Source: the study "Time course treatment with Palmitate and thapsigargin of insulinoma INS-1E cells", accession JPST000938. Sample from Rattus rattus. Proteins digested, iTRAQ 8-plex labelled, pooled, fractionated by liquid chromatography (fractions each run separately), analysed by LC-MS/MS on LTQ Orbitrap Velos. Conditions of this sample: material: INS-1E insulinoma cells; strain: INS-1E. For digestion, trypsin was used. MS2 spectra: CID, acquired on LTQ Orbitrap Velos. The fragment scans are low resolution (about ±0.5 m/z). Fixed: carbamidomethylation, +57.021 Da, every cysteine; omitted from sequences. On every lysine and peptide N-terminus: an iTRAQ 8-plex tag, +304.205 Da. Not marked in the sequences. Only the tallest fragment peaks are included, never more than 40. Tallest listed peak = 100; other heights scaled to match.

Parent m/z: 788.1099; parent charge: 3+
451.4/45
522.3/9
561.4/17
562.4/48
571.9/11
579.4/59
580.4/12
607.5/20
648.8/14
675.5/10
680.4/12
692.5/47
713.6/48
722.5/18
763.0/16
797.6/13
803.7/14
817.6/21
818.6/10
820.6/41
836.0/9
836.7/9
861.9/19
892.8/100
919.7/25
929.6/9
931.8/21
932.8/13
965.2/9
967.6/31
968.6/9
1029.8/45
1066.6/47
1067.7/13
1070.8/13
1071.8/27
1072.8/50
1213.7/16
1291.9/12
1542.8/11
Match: SLYEGLVM[+15.9949]TEVQIQK
Certainty: 99%
Calculated mass: 2361.3075 Da | Precursor mass error: +0.2 ppm | Explained intensity: 70% | Backbone bonds with an ion: 10 of 14 | Measured neutral mass: 2361.308 Da
Peaks accounted for:
451.4 → y1+
561.4 → y2-H2O+
562.4 → y2-NH3+
579.4 → y2+
580.4 → y2+ isotope
607.5 → b8++
648.8 → y8++ or b9-H2O++
675.5 → y3-NH3+
692.5 → y3+
713.6 → b10-H2O++
722.5 → b10++
763.0 → b11-H2O++
797.6 → b4+
820.6 → y4+
836.0 → b12++
892.8 → b13++
919.7 → y5+
929.6 → y13++
967.6 → b6+
968.6 → b6+ isotope
1066.6 → b7+
1067.7 → b7+ isotope
1213.7 → b8+
1542.8 → b11+